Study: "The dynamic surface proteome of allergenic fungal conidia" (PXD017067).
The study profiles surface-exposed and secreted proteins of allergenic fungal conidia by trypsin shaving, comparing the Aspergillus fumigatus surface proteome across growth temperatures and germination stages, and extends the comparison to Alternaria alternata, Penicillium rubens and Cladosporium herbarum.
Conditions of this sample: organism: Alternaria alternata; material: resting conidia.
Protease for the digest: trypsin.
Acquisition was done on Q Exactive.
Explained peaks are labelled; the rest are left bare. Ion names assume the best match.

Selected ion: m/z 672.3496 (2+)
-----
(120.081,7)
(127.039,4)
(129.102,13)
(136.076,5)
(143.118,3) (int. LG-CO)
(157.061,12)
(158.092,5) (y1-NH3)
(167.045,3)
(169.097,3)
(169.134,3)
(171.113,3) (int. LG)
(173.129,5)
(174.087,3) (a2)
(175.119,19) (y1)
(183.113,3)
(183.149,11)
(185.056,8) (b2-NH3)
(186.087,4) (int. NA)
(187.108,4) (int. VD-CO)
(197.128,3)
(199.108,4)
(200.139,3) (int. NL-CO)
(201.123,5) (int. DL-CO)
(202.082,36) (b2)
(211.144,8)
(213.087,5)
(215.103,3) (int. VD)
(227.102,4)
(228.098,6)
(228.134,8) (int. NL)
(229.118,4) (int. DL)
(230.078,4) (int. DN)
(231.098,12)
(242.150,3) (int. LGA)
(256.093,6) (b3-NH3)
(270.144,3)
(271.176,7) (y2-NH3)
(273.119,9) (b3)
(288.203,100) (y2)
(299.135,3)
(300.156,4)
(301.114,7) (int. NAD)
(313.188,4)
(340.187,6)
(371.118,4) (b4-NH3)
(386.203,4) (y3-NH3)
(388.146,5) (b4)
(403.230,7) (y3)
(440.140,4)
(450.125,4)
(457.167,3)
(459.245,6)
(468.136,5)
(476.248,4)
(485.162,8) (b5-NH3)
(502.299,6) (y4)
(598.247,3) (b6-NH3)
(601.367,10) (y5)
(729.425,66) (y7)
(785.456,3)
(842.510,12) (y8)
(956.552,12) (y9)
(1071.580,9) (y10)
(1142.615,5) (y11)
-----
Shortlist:
1) SNADNLGAVVDLR, probability 0.99
Mods: none
Elemental formula: C55H94N18O21
Monoisotopic mass: 1342.6841 Da
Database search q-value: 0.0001
Measured neutral mass: 1342.685 Da
Cleavage: one end was not made by the enzyme
Order not shown by the fragments: S1-N2, G7-A8